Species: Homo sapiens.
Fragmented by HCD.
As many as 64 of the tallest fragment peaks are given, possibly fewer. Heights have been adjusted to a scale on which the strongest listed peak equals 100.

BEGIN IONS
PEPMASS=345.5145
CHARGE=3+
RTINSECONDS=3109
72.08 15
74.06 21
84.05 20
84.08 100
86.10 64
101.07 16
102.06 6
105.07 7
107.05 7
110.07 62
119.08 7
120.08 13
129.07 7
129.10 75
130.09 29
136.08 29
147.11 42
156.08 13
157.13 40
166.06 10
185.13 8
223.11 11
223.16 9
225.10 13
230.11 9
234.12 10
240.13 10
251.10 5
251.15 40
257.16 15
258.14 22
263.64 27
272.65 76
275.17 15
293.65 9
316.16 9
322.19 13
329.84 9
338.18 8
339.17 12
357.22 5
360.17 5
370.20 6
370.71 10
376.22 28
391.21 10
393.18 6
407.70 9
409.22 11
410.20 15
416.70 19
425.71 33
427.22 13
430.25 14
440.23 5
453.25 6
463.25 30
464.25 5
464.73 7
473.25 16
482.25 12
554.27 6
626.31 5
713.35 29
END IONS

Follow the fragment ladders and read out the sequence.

Given a precursor m/z of 345.5145 and a charge of 3+, the neutral mass equals 1033.522 Da.

For the y series, read from the C-terminus and start from water plus a proton (19.018):
y1 147.11: +128.09 = K
y2 275.17: +128.06 = Q
y3 376.22: +101.05 = T
y4 463.25: +87.03 = S
y5 626.31: +163.06 = Y
y6 713.35: +87.04 = S
Step from the last y ion to MH+: 321.18 = unidentified residues

Here is the b series, read from the N-terminus and starting from a proton (1.007):
b2 185.13: +184.12 = perhaps A + L/I (order unknown)
b3 322.19: +137.06 = H
b4 409.22: +87.03 = S

These steps get as far as (184.12 Da)HSYSTQK, leaving the gaps open.

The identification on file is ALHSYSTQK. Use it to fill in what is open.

184.12: AL, 184.121 by calculation
Total: 1033.519 Da calculated, 1033.522 Da from the precursor.

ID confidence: 99%
Peak annotations:
y_1 147.11
y_1++ 74.06
y_2 275.17
y_3 376.22
y_4 463.25
y_5 626.31
y_6 713.35
y_7++ 425.71
y_8++ 482.25
b_2 185.13
b_3 322.19
b_4 409.22
y_1-H2O 129.10
y_1-NH3 130.09
y_2-H2O 257.16
y_2-NH3 258.14
y_7-H2O++ 416.70
y_8-H2O++ 473.25
b_4-H2O 391.21
b_5-H2O 554.27
a_2 157.13
int SY-CO 223.11
int LH-CO 223.16
int HS 225.10
int TQ 230.11
int SY 251.10
int LH 251.15
int LHS 338.18
immonium Q-NH3 84.05
immonium K-NH3 84.08
immonium L/I 86.10
immonium Q 101.07
immonium H 110.07
immonium Y 136.08